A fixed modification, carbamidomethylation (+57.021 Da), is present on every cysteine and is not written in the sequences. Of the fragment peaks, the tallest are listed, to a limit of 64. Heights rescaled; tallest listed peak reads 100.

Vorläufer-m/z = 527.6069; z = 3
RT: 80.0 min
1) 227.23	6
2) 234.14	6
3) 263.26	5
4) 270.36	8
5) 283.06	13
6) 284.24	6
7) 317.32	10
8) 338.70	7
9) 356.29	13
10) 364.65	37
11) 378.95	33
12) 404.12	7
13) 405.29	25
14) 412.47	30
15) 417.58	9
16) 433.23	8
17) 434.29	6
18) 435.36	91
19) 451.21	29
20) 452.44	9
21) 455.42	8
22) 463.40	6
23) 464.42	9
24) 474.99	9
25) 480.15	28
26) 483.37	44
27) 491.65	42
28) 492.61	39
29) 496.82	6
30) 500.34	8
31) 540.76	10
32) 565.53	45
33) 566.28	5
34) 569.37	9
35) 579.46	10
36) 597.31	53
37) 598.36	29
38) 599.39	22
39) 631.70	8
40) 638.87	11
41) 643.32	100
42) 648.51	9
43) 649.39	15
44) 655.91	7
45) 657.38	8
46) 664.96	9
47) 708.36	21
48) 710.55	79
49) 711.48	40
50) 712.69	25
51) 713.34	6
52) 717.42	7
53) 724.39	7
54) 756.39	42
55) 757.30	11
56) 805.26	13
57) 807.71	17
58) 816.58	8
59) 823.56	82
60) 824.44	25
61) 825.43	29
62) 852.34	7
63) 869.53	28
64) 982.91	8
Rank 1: RQDNEILIFW(diox)SK
Match probability: 90%
Calculated mass: 1579.7995 Da
Error: -0.4 ppm
Explained intensity: 31%
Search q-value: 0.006
Source protein: C-reactive protein (CRP, P02741)
Position in protein: 76-87
Protein's organism: Homo sapiens
Measured neutral mass: 1579.799 Da
Residues whose order the peaks leave open: R1-E5, S11-K12
Annotated peaks:
  234.14 y2 +SK
  825.43 y6
  643.32 b5
  756.39 b6 +I
  378.95 b6(2+)
  869.53 b7 +L
  435.36 b7(2+)
  491.65 b8(2+) +I
  565.53 b9(2+) +F
  757.30 b6 isotope

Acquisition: Sample origin: Homo sapiens. Recorded for this sample: material: blood plasma, immunodepleted of 14 abundant proteins. Digest: trypsin. Tandem mass spectra were obtained on LTQ Orbitrap Elite by means of CID fragmentation. Fragment tolerance: 0.5 m/z.